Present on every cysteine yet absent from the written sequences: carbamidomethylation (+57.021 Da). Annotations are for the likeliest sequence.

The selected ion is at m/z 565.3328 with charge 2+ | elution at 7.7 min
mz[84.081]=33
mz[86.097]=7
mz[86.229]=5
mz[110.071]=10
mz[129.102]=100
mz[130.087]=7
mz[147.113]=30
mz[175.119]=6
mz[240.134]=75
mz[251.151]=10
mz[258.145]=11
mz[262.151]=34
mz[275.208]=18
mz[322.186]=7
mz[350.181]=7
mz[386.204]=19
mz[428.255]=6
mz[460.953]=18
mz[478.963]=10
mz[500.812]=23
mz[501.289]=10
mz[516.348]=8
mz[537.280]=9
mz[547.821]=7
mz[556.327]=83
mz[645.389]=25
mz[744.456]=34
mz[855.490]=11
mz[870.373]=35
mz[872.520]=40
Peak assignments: 84.081: K-NH3 immonium, 86.097: L/I immonium, 129.102: y1-H2O, 130.087: y1-NH3, 147.113: y1, 240.134: b2-H2O, 258.145: b2, 275.208: y2, 386.204: b3, 428.255: y7-NH3^2+, 500.812: y8^2+, 516.348: y4, 556.327: precursor-H2O^2+, 645.389: y5, 744.456: y6, 855.490: y7-NH3, 872.520: y7
Proposed peptide: EKQVELQKK - very strong, 99%
Mods: none
Chemical formula: C49H88N14O16
Error: +0.7 ppm
Cleavages seen: 7 of 8
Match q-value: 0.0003
Source protein: V-type proton ATPase subunit E (100115358, A0A7M7GG68)
Protein's organism: Nasonia vitripennis
Precursor neutral mass: 1128.651 Da

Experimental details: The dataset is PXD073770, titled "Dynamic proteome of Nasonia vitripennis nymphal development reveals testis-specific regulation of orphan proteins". The sample under study is from Nasonia vitripennis. Proteolysis was carried out with trypsin. The instrument was Q Exactive HF.